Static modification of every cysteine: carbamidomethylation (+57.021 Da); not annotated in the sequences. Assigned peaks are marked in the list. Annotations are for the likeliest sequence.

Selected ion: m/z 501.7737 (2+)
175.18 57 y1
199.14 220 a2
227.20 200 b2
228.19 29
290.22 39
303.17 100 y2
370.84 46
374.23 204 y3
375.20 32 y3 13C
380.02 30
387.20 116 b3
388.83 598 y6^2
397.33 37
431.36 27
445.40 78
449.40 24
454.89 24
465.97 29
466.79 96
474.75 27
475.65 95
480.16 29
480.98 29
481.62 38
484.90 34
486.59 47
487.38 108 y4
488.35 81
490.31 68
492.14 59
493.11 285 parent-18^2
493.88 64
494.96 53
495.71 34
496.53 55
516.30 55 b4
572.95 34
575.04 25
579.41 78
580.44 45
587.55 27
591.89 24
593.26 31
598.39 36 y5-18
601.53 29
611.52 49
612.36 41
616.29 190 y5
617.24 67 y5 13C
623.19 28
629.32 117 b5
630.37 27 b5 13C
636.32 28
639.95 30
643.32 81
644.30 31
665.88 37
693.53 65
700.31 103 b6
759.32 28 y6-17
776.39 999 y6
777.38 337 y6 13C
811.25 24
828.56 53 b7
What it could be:
1) IICELAQR 99%
Modifications: only the fixed ones
Theoretical neutral mass: 1001.5328 Da
Explained intensity: 68%
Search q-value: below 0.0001
Precursor neutral mass: 1001.533 Da
Order not shown by the fragments: none

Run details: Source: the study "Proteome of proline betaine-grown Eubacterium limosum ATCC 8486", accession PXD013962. This one is from Eubacterium limosum. Conditions of this sample: strain: ATCC 8486; material: cells; medium: defined medium with 50 mM proline betaine; treatment: growth substrate proline betaine. Proteins were proteolysed with trypsin. Acquisition instrument: Orbitrap Fusion. Fragments were measured at unit resolution, so match them within 0.5 m/z.